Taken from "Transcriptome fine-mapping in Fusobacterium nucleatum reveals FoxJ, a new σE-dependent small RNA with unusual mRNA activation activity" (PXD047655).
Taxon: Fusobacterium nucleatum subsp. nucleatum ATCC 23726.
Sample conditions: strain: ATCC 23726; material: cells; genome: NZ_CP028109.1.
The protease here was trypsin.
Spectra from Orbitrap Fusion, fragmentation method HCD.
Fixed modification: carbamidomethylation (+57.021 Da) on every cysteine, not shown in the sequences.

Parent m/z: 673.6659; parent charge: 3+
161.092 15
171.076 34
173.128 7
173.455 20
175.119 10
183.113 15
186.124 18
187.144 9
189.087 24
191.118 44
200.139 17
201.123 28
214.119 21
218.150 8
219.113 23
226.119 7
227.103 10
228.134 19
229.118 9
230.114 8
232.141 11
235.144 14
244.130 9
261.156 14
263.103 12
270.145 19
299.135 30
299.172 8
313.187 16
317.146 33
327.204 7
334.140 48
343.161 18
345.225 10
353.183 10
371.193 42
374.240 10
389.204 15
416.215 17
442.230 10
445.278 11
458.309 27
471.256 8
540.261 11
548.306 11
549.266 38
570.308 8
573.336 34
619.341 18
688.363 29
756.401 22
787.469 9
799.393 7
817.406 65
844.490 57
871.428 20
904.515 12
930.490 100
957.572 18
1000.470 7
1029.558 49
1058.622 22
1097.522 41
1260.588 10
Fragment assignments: y2 +AK (218.150); y6 (548.306); y7 +A (619.341); y8 +H (756.401); y9 +N[+0.9840] (871.428); y10 +E (1000.470); y11 +P (1097.522); y11^2 (549.266); y12 +Y (1260.588); b2 +AF (219.113); b3 +D (334.140); y2-H2O (200.139); y2-NH3 (201.123); y11-H2O^2 (540.261); a2 (191.118); int TAA-H2O (226.119); int AAS (230.114); int TAA (244.130); int NVV (313.187); int LNV (327.204); int DLN (343.161); int DLNV (442.230)
Candidate peptides:
#1 AFDLNVVYPEN[+0.9840]HAASTAAK: 0.99
Mods: deamidation on N11 | Molecular formula: C90H135N23O30 | Calculated mass: 2017.9745 Da | Mass error: +0.7 ppm | Intensity explained: 32% | Bond coverage: 10 of 18 | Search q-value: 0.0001 | Protein match: R-phenyllactate dehydratase, medium subunit (fldB, D5RC20) | Protein positions: 61-79 | Protein's organism: Fusobacterium nucleatum | Observed mass: 2017.976 Da